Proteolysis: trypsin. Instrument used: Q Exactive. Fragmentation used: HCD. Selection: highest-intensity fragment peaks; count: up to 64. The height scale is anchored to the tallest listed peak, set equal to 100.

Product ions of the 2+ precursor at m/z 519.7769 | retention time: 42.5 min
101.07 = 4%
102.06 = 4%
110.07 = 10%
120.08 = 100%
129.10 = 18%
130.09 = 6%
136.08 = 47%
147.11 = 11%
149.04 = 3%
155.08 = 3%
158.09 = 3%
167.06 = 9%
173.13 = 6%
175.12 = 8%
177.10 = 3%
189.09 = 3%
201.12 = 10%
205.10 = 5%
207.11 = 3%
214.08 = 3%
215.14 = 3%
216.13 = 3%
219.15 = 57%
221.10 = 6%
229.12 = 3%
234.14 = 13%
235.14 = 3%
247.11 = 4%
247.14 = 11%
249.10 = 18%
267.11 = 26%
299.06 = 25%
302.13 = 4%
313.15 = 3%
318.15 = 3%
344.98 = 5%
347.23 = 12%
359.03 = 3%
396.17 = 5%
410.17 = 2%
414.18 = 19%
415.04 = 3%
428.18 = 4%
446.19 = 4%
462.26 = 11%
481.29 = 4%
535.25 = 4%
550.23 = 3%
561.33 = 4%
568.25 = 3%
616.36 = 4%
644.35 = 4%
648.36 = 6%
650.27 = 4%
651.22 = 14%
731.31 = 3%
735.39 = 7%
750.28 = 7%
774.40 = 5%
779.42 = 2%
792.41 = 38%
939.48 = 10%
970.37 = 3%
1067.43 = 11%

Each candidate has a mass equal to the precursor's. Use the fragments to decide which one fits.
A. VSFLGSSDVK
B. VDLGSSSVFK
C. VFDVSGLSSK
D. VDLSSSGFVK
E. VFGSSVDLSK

Result: E, VFGSSVDLSK. Series b and y, matched ions: 2 for A, 2 for B, 5 for C, 2 for D and 10 for E.

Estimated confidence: very strong
Fragment ions: immonium F = 120.08, y1-H2O = 129.10, y1-NH3 = 130.09, y1 = 147.11, internal-LS-CO = 173.13, internal-FG-CO = 177.10, internal-LS = 201.12, internal-FG = 205.10, y2-H2O = 216.13, a2 = 219.15, internal-DL = 229.12, y2 = 234.14, b2 = 247.14, internal-SVD = 302.13, y3 = 347.23, y4 = 462.26, y5 = 561.33, y6 = 648.36, y7 = 735.39, y8-H2O = 774.40, y8 = 792.41, y9 = 939.48